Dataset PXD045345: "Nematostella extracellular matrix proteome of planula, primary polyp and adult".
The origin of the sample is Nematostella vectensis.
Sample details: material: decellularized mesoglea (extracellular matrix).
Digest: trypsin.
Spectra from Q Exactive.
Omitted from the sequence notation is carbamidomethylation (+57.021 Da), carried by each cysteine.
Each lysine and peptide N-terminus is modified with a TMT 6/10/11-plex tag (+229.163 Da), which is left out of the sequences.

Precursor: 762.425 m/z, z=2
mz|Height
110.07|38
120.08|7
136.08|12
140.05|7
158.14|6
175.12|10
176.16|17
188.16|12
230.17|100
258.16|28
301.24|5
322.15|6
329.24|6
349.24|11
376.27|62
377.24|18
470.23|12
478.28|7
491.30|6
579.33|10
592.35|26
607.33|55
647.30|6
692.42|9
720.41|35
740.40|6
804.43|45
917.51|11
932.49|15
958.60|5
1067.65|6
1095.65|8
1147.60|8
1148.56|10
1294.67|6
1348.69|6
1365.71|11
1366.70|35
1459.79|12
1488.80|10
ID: FTELPDTDK
P(correct): 99%
Other possibilities: none
Modifications: only the fixed ones | Molecular formula: C63[13C]8H112N12[15N]2O22 | Monoisotopic mass: 1522.8285 Da | Share of listed intensity explained: 62% | Bond coverage: 7 of 8 | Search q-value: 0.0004 | Organism: Nematostella vectensis | Observed mass: 1522.835 Da
Labelled peaks:
230.17 → cleaved tag
376.27 → y1
607.33 → b3
804.43 → y5
720.41 → b4
592.35 → y3
377.24 → b1
932.49 → b6
917.51 → y6
349.24 → a1
579.33 → a3
1148.56 → b8
692.42 → a4
1147.60 → y8
120.08 → immonium F
478.28 → b2
491.30 → y2